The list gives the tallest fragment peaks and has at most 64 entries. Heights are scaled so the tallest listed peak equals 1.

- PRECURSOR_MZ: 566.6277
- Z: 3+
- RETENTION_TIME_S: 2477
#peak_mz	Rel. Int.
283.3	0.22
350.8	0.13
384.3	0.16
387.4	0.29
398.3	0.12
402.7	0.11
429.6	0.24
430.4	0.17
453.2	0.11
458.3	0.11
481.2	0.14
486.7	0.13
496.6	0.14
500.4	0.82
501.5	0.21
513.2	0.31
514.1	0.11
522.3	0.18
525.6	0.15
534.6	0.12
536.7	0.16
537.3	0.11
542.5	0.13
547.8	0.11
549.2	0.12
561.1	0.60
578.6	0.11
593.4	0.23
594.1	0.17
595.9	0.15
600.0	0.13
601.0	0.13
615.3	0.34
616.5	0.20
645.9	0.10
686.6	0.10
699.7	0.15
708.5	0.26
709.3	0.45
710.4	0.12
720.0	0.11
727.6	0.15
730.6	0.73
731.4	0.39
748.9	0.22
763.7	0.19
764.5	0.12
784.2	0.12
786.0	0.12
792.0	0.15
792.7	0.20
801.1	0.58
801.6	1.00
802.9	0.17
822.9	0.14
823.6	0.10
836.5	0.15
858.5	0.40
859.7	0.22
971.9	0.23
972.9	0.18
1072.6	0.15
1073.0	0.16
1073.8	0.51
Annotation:
387.4  y3
500.4  y4
615.3  y5
730.6  y6
858.5  y7
486.7  y8^2+
1072.6  y9
537.3  y9^2+
593.4  y10^2+
708.5  y12^2+
801.1  y14^2+
283.3  b3
384.3  b4
513.2  b5
727.6  b7
542.5  b10^2+
600.0  b11^2+
561.1  prec-H2O^3+
501.5  y4 isotope
514.1  b5 isotope
731.4  y6 isotope
Proposed peptide: PGQTEITLKDDLPDR
Reliability: 99%
Not ruled out: none found
Modified residues: none
Monoisotopic mass: 1696.8632 Da
Mass error: -1.1 ppm
Intensity explained: 45%
Bonds covered: 11 of 14
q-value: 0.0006

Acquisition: Sample origin: Arabidopsis thaliana. Sample details: genotype: DCS4 overexpression (Flag tag); treatment: immunoprecipitation bait DCS4 (Flag tag). Protease used: trypsin. Fragmentation: HCD; instrument: Orbitrap Fusion. Low-resolution MS/MS; allow 0.5 m/z on fragment masses.